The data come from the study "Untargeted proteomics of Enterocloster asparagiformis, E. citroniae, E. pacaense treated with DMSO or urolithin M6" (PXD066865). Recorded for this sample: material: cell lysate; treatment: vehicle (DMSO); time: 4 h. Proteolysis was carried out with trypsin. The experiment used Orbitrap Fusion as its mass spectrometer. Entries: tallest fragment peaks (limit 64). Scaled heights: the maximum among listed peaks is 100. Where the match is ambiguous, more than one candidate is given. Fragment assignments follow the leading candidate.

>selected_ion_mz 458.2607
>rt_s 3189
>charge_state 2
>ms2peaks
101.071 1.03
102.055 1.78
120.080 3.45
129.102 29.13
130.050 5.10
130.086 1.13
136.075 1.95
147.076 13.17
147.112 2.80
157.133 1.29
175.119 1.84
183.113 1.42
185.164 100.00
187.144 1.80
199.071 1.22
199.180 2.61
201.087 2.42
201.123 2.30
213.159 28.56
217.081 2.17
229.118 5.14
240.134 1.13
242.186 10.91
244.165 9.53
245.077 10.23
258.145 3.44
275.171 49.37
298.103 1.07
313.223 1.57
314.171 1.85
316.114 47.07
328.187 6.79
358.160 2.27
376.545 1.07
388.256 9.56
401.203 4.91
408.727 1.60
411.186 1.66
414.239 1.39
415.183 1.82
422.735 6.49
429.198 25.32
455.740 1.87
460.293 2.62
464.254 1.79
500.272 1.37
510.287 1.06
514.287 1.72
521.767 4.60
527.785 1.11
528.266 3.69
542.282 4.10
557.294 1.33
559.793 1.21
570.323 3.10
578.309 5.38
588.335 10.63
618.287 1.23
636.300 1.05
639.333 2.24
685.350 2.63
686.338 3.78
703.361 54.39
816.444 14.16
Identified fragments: y1 at 147.076 | y2 at 275.171 | y3 at 388.256 | y5 at 588.335 | y6 at 703.361 | y7 at 816.444 | y7(2+) at 408.727 | b2 at 213.159 | b3 at 328.187 | b5 at 528.266 | y1-17 at 130.050 | y2-17 at 258.145 | y5-18 at 570.323 | y6-18 at 685.350 | y6-17 at 686.338 | a2 at 185.164 | a5 at 500.272 | internal EA at 201.087 | internal LD-28 at 201.123 | internal DE-28 at 217.081 | internal LD at 229.118 | internal IK at 242.186 | internal DE at 245.077 | internal DEA-18 at 298.103 | internal AIK at 313.223 | internal EAI at 314.171 | internal DEA at 316.114 | internal LDE at 358.160 | internal LDEA at 429.198 | imm Q at 101.071 | imm E at 102.055
What it could be: {"VLDEAIKQ": "99%"}
PTMs: none
Molecular formula: C40H70N10O14
Precursor mass error: -0.5 ppm
Bond coverage: 6 of 7
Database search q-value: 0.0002
Taxon: [Clostridium] asparagiforme
Observed mass: 914.507 Da
Residues the ladder does not order: E4-A5